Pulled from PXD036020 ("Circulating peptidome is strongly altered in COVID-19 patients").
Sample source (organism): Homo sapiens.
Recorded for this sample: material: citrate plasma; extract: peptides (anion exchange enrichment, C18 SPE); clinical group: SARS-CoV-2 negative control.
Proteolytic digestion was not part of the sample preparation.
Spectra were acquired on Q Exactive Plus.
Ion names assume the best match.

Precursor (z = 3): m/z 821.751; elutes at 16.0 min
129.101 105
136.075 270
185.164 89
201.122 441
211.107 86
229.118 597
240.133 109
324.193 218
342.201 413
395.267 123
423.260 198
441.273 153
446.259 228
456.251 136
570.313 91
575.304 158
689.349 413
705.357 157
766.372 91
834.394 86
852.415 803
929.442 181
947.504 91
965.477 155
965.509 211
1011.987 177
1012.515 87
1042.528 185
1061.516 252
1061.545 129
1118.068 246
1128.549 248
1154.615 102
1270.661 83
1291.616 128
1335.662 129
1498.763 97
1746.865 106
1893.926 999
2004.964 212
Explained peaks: y4 (446.259), y5 (575.304), y6 (689.349), y7 (852.415), y8 (965.509), y9 (1128.549), y10 (1291.616), y15 (1893.926), y16^2+ (1011.987), y17^2+ (1061.516), y18^2+ (1118.068), b2 (229.118), b3 (342.201), b4 (441.273), b5 (570.313), b11 (1335.662), b12 (1498.763), y7-H2O (834.394), y16-H2O (2004.964), b2-H2O (211.107), b3-H2O (324.193), b4-H2O (423.260), b10-H2O (1154.615), a2 (201.122), internal PTEKFY (766.372), imm. Y (136.075)
Candidates, best first:
  EVIVEPTEKFYYIYNEKGLE (99%)
Modified residues: none | Formula: C116H171N23O36 | Cleavages seen: 11 of 19 | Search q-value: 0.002 | From protein: Complement C3 (C3, P01024) | Position in protein: 233-252 | Neutral mass: 2462.231 Da